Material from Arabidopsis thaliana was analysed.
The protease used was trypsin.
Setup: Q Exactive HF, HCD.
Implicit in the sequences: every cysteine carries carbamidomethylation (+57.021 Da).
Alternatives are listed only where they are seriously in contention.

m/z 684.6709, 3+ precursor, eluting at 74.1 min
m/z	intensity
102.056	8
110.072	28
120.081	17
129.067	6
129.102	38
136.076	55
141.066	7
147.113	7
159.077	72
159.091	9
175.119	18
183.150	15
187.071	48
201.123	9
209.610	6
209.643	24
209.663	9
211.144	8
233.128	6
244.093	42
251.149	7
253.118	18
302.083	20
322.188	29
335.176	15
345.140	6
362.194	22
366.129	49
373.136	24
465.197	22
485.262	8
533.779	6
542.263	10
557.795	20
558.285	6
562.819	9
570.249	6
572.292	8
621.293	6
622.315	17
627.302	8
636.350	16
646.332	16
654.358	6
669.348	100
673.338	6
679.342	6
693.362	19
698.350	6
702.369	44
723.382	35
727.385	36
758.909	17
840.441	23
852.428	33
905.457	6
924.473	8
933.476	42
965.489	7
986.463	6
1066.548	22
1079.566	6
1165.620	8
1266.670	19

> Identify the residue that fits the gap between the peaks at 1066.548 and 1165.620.
gap=99.072; residue=valine (V); residue mass=99.068

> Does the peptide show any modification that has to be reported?
No modifications to list.

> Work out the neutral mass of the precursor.
A neutral mass of 2050.991 Da follows from (m/z − 1.00728) × 3.

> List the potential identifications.
1. DAGEYLHTVTLESGKEFR 99%

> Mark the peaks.
102.056 = imm E; 110.072 = imm H; 120.081 = imm F; 129.067 = int(AG); 136.076 = imm Y; 159.077 = a2; 175.119 = y1; 187.071 = b2; 201.123 = int(TV); 244.093 = b3; 251.149 = int(LH); 322.188 = y2; 345.140 = a4; 362.194 = y6++; 373.136 = b4; 533.779 = y9++; 636.350 = y5; 646.332 = y17+++; 693.362 = y12-H2O++; 702.369 = y12++; 723.382 = y6; 758.909 = y13++; 840.441 = y14++; 852.428 = y7; 924.473 = y16-H2O++; 933.476 = y16++; 986.463 = b9; 1066.548 = y9; 1165.620 = y10; 1266.670 = y11